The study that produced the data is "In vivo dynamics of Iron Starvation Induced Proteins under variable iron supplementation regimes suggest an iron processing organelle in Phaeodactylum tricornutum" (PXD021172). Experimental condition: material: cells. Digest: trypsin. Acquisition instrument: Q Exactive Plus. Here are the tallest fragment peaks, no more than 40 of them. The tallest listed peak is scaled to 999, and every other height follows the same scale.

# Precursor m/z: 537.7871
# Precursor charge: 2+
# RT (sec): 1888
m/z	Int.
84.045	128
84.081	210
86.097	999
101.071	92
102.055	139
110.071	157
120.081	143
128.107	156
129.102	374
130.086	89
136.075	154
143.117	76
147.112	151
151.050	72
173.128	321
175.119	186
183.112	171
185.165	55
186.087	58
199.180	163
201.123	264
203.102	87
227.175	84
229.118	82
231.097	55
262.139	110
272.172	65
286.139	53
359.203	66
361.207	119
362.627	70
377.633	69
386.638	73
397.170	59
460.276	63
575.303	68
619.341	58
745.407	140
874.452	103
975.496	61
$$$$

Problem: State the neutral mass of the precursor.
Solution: 1073.560 Da, obtained as 2 × (m/z − 1.00728).

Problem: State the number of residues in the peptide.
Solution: 10 amino acid residues.

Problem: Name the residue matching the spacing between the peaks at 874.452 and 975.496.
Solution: The spacing comes out at 101.044. That corresponds to threonine (T), residue mass 101.048.

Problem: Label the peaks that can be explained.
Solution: 147.112: y1, 262.139: y2, 361.207: y3, 460.276: y4, 575.303: y5, 745.407: y7, 874.452: y8, 975.496: y9, 201.123: b2, 129.102: y1-H2O, 130.086: y1-NH3, 183.112: b2-H2O, 173.128: a2, 203.102: internal TE-CO, 229.118: internal LD, 231.097: internal TE, 286.139: internal GLD, 84.045: Imm-E-H2O, 84.081: Imm-K-NH3, 86.097: Imm-L/I, 102.055: Imm-E

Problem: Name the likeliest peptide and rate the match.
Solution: VTEGLDVVDK (prob. 0.99)

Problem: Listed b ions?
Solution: b2.

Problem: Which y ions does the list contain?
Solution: y1, y2, y3, y4, y5, y7, y8 and y9.

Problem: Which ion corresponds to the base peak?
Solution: Assignment for m/z 86.097: Imm-L/I, i.e. the immonium ion of leucine or isoleucine.